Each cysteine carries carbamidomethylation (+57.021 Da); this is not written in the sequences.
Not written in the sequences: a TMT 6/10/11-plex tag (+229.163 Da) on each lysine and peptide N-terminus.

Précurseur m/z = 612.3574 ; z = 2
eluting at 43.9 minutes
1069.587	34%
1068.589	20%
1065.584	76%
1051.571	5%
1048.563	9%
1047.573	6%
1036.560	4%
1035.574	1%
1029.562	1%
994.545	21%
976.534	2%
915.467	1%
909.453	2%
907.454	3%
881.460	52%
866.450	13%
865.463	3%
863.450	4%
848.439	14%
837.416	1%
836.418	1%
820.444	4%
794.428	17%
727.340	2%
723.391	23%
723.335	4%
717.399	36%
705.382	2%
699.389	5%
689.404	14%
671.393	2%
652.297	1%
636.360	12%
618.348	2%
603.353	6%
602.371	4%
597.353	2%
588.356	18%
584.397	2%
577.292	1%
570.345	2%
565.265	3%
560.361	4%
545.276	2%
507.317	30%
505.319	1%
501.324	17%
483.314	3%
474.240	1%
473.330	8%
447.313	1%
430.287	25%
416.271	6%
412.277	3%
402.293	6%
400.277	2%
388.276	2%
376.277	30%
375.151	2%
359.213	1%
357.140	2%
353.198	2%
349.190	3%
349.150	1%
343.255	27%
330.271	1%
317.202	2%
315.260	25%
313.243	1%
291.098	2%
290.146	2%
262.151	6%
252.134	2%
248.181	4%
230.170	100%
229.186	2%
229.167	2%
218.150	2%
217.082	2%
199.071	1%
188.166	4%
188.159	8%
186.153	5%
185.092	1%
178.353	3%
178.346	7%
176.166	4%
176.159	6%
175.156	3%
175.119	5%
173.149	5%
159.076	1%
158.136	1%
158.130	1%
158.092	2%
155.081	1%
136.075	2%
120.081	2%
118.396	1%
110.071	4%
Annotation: 230.170 whole tag; 881.460 y6; 717.399 b5; 376.277 y1; 507.317 y2; 343.255 b1; 430.287 b2; 315.260 a1; 723.391 y4; 588.356 b4; 501.324 b3; 794.428 y5; 848.439 b6; 689.404 a5; 636.360 y3; 473.330 a3; 603.353 precursor-18^2; 402.293 a2; 699.389 b5-18; 560.361 a4; 863.450 y6-18; 820.444 a6; 412.277 b2-18; 483.314 b3-18; 570.345 b4-18; 618.348 y3-18; 705.382 y4-18; 375.151 int(SASE); 217.082 int(SE); 353.198 y4-18^2; 159.076 int(SA); 199.071 int(SE-18)
Candidate sequences:
* LSASEMK (99%)
Mods: only the fixed ones | Monoisotopic mass: 1222.6997 Da | Explained intensity: 59% | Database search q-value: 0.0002 | Neutral mass: 1222.700 Da

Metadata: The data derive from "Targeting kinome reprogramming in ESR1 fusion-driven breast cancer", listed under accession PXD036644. Species in the dataset: Homo sapiens and Mus musculus. Sample conditions: material: patient-derived xenograft tumor; clinical group: ER-positive breast cancer; fraction: 04. Peptides were produced with trypsin as the protease. How were the spectra acquired? On LTQ Orbitrap, using HCD.